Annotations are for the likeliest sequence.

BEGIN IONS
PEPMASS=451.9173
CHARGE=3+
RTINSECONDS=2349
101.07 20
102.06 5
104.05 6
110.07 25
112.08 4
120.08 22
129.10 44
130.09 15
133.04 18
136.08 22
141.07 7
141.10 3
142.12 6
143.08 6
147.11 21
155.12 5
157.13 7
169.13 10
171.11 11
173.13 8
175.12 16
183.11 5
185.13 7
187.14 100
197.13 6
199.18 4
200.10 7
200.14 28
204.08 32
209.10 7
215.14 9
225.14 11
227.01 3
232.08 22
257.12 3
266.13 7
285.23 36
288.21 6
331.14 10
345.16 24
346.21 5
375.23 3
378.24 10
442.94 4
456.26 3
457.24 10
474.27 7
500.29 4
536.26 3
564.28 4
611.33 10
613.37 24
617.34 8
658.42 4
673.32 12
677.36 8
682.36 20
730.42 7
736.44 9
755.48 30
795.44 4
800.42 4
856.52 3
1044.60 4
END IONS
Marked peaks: {"147.11": "y1 +K", "346.21": "y4 +AGA", "474.27": "y5 +Q", "611.33": "y6 +H", "682.36": "y7 +A", "795.44": "y8 +I", "215.14": "b2 +TL", "129.10": "y1-H2O", "130.09": "y1-NH3", "200.14": "y2-H2O", "457.24": "y5-NH3", "197.13": "b2-H2O", "187.14": "a2", "677.36": "parent^2", "200.10": "internal AGA", "257.12": "internal QAG", "345.16": "internal LC(cam)A", "101.07": "Q immonium", "110.07": "H immonium", "133.04": "C(cam) immonium"}
Peptide: TLC(cam)ALIAHQAGAK
Confidence in the match: 0.99
Calculated monoisotopic mass: 1352.7235 Da
Explained intensity: 48%
Bond coverage: 7 of 12
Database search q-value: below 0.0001
From protein: Alpha/beta hydrolase (FUT82_04510, A0A0B7GWL1)
Position in protein: 91-103
Measured neutral mass: 1352.730 Da

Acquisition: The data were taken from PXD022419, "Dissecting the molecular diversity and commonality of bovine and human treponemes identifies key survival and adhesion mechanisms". Sample details: material: cell pellet. Cleavage enzyme: trypsin. Data acquired on Q Exactive.